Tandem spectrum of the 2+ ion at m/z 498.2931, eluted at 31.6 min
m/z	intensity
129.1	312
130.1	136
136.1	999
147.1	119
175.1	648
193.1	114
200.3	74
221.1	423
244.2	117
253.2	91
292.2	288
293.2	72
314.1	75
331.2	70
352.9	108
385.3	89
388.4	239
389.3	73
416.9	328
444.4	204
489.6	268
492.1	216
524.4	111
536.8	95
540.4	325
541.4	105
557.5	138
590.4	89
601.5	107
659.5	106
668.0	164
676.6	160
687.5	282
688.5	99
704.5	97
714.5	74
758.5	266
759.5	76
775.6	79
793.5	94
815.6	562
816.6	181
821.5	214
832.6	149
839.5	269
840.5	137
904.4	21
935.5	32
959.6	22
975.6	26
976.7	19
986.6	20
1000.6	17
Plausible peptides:
* YGAFLLRR (secure, 99%)
Modified residues: none
Formula: C47H74N14O10
Calculated mass: 994.5712 Da
Explained intensity: 60%
Bond coverage: 7 of 7
Protein match: Protein RRP5 homolog (PDCD11, Q14690)
Position in protein: 1731-1738
Precursor neutral mass: 994.572 Da
Peak identities: 175.1 y1 | 193.1 a2 | 221.1 b2 | 292.2 b3 | 314.1 y2-NH3 | 331.2 y2 | 352.9 y5²⁺ | 388.4 y6²⁺ | 416.9 y7²⁺ | 444.4 y3 | 489.6 precursor-H2O²⁺ | 524.4 a5 | 540.4 y4-NH3 | 541.4 y4-NH3 iso1 | 557.5 y4 | 687.5 y5-NH3 | 688.5 y5-NH3 iso1 | 704.5 y5 | 758.5 y6-NH3 | 759.5 y6-NH3 iso1 | 775.6 y6 | 793.5 a7 | 815.6 y7-NH3 | 816.6 y7-NH3 iso1 | 821.5 b7 | 832.6 y7

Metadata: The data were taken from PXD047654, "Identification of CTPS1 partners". This sample is of Homo sapiens origin. Conditions of this sample: strain: HEK293T; material: cells; extract: GFP-Trap immunoprecipitate, on-bead tryptic digest. Cleavage enzyme: trypsin. The peptide ions were fragmented by HCD; the mass spectrometer was Orbitrap Fusion. Fragment masses are of low resolution, good to about 0.5 m/z.